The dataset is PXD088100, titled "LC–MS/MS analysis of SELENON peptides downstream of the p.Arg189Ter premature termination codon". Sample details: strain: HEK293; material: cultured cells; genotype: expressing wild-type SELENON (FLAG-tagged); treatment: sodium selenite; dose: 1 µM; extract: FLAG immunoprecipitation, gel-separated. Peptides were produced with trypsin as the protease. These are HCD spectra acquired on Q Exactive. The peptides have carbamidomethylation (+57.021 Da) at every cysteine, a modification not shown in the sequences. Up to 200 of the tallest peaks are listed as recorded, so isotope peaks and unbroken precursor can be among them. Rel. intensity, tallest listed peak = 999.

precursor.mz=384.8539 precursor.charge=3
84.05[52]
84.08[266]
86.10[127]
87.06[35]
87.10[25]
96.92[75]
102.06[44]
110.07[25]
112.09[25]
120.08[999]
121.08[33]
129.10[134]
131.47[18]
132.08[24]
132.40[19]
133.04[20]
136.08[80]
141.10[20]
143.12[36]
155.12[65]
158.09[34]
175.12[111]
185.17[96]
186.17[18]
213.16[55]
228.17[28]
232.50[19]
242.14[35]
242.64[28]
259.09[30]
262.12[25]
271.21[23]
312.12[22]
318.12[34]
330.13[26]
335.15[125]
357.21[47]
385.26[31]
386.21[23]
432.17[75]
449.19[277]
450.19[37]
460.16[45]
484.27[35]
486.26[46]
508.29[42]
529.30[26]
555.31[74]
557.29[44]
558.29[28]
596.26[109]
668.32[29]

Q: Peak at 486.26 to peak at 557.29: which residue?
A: A residue mass of 71.04, that of alanine (A), matches the observed gap of 71.03.

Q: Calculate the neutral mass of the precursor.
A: 1151.540 Da, which is the difference m/z − 1.00728 multiplied by 3.

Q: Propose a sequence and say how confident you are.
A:
* KVEEAFNCR	almost certain, 99%

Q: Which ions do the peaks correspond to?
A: 175.12 = y1, 335.15 = y2, 449.19 = y3, 596.26 = y4, 228.17 = b2, 357.21 = b3, 486.26 = b4, 557.29 = b5, 158.09 = y1-NH3, 318.12 = y2-NH3, 432.17 = y3-NH3, 529.30 = a5, 259.09 = internal-EE, 262.12 = internal-FN, 312.12 = internal-EEA-H2O, 330.13 = internal-EEA, 84.05 = E-H2O immonium, 84.08 = K-NH3 immonium, 87.06 = N immonium, 102.06 = E immonium, 112.09 = R-NH3 immonium, 120.08 = F immonium, 133.04 = C(cam) immonium, 121.08 = F immonium 13C, 558.29 = b5 13C

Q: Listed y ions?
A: y1, y2, y3 and y4.

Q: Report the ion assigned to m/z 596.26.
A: m/z 596.26 = y4; the last 4 residues (FNCR), charge 1+.

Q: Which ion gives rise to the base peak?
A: It is F immonium at m/z 120.08: the immonium ion of phenylalanine.

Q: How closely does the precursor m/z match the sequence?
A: The mass error is +0.5 ppm, as the calculated m/z is 384.8537.